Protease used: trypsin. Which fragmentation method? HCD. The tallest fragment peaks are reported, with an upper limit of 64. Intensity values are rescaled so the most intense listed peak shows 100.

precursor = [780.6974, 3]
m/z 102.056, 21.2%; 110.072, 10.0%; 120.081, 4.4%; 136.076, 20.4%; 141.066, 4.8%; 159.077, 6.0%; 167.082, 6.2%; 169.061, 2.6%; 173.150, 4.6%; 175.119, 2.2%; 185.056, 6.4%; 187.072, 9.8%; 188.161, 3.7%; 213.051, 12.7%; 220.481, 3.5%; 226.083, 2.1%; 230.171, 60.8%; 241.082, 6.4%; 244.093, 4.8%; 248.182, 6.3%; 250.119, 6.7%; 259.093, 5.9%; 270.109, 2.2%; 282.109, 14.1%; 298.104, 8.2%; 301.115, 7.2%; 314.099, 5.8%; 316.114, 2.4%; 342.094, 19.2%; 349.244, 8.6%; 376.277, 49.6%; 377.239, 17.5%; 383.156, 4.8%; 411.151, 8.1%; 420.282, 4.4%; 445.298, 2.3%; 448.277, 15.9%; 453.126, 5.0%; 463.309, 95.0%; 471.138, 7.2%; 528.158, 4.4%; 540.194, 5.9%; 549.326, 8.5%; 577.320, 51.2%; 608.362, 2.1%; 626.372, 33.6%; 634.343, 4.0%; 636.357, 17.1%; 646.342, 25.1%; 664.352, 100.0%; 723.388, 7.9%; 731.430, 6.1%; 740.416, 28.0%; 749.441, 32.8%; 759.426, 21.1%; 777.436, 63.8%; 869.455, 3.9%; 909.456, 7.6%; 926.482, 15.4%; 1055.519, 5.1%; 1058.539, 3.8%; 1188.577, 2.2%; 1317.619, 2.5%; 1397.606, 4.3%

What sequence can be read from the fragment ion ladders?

The precursor at m/z 780.6974, charge 3+, has a neutral mass of 2339.070 Da.

The y series goes from the C-terminus, and its starting value is water plus a proton (19.018):
y1 376.277: +357.259 = K(+229.16)
y2 463.309: +87.032 = S
y3 626.372: +163.063 = Y
y4 740.416: +114.044 = N
y5 869.455: +129.039 = E
y6 926.482: +57.027 = G
y7 1055.519: +129.037 = E
End of the y ladder to MH+: 1284.56 = a gap (residues unknown)

b series, N-terminal end first, starting from the mass of a proton (1.007):
b1 377.239: +376.232 = F with the terminal +229.16
b2 448.277: +71.038 = A
b3 577.320: +129.043 = E
b4 664.352: +87.032 = S
b5 777.436: +113.084 = L/I

Between the cleavages of b 777.436 and y 1055.519, by the precursor mass: 508.13 = a gap (residues unknown)

Result: [+229.1629]-FAESL[508.13 Da]EGENYSK[+229.1629], incomplete where a mass is shown. L = Leu or Ile.

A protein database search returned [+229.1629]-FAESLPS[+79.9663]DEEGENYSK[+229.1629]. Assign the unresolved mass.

508.13: PS[+79.9663]DE, 508.121 by calculation
Whole peptide: calculated 2339.061 Da, measured 2339.070.

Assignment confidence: firm, 99%
Peak labels: b4 664.352; y2 463.309; b5 777.436; intact tag 230.171; b3 577.320; y1 376.277; y3 626.372; a5 749.441; y4 740.416; b4-H2O 646.342; imm(E) 102.056; b5-H2O 759.426; imm(Y) 136.076; b1 377.239; a4 636.357; b2 448.277; y6 926.482; EG internal 187.072; a1 349.244; a3 549.326; EEG-H2O internal 298.104; y4-NH3 723.388; y6-NH3 909.456; GEN internal 301.115; EE-H2O internal 241.082; EG-CO internal 159.077; EE internal 259.093; y7 1055.519; EN internal 244.093; a2 420.282; imm(F) 120.081; y5 869.455; b8-H3PO4 1058.539; EG-H2O internal 169.061; EEG internal 316.114; y2-H2O 445.298; EN-H2O internal 226.083; y3-H2O 608.362